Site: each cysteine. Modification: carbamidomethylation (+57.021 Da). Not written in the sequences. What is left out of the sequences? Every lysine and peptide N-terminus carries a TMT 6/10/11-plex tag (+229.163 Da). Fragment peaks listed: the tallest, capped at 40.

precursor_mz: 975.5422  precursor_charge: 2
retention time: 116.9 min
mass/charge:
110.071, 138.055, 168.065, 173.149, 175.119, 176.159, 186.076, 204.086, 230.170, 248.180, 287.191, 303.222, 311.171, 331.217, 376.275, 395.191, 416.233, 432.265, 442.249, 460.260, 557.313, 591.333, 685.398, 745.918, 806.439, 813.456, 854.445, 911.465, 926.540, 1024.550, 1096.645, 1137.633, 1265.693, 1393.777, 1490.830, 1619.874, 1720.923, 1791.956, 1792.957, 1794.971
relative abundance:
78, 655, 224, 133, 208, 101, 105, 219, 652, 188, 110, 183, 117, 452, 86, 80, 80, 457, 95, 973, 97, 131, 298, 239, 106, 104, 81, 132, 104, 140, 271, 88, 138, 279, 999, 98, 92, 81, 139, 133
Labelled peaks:
y1 +R 175.119
y6 685.398
y7 +Q 813.456
y8 +L 926.540
y10 +GL 1096.645
y13 +PAE 1393.777
y14 +P 1490.830
y14^2 745.918
y15 +E 1619.874
b1 +T 331.217
b2 +E 460.260
b3 +P 557.313
b6 +PAE 854.445
b7 +G 911.465
b8 +L 1024.550
b9 +L 1137.633
b10 +Q 1265.693
b2-18 442.249
a1 303.222
a2 432.265
internal-PVN 311.171
internal-EPPA 395.191
tag ion 230.170
Peptide call: TEPPAEGLLQPVNLSR, 99%
PTMs: only the fixed ones; Formula: C83[13C]4H145N22[15N]O27; Calculated monoisotopic mass: 1949.0785 Da; Mass error: -4.4 ppm; Measured neutral mass: 1949.070 Da; Residues whose order the peaks leave open: P4-E6, P11-S15

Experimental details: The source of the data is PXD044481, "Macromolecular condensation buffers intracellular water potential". Source organism: Mus musculus. Recorded for this sample: material: primary lung fibroblasts; tmt channels: control, hypoosmotic, hyperosmotic, low temperature, high temperature (duplicates) mixed in one run. Digestion was done with trypsin. The peptide ions were fragmented by HCD; the mass spectrometer was Q Exactive.